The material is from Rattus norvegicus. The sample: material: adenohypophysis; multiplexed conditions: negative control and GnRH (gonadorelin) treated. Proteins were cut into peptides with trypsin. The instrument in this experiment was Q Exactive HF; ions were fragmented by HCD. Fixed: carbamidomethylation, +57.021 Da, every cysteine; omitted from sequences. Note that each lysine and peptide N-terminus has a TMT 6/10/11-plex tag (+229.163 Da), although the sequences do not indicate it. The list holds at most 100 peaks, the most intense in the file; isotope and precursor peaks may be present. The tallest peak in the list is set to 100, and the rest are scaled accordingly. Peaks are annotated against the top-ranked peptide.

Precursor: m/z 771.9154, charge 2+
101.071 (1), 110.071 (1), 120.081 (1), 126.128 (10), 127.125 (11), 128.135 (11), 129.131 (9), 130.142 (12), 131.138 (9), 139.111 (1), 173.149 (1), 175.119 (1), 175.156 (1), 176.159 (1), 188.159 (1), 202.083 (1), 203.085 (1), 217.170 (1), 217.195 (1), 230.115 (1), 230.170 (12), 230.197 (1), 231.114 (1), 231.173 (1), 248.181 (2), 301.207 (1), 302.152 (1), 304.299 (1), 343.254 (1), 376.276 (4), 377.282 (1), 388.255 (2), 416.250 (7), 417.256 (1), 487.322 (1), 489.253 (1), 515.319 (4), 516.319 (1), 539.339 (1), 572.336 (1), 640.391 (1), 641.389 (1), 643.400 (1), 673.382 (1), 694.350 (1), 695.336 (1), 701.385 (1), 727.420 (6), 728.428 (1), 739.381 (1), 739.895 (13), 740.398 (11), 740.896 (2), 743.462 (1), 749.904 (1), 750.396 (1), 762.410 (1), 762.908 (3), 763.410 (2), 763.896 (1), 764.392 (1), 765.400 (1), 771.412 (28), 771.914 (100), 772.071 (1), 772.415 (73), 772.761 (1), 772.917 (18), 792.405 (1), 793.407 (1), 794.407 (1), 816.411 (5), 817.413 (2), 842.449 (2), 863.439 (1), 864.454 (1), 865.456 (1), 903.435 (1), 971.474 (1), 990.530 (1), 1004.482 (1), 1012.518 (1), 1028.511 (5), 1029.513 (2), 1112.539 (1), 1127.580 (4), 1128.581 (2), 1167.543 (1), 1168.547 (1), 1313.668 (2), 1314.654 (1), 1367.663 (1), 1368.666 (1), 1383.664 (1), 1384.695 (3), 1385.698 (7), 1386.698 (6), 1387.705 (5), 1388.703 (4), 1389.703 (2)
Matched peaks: y1+ +K (376.276); y2+ +Y (539.339); y3+ +T (640.391); y4+ +S (727.420); y5+ +D (842.449); y7+ +GE (1028.511); y8+ +V (1127.580); b1+ +W (416.250); b2+ +V (515.319); b3+ +G (572.336); b4+ +E (701.385); b5+ +D (816.411); b6+ +S (903.435); b7+ +T (1004.482); b8+ +Y (1167.543); a1+ (388.255); a2+ (487.322); parent-H2O++ (762.908); parent++ (771.914); cleaved tag (230.170); tag reporter (126.128); tag reporter (127.125); tag reporter (128.135); tag reporter (129.131); tag reporter (130.142); tag reporter (131.138); cleaved tag iso1 (231.173); y1+ iso1 (377.282); b1+ iso1 (417.256); b2+ iso1 (516.319); y3+ iso1 (641.389); y4+ iso1 (728.428); parent-H2O++ iso1 (763.410); parent++ iso1 (772.415); parent++ iso2 (772.917); b5+ iso1 (817.413); y7+ iso1 (1029.513); y8+ iso1 (1128.581); b8+ iso1 (1168.547)
ID: WVGEDSTYK (0.99)
PTMs: only the fixed ones
Formula: C65[13C]8H109N13[15N]2O21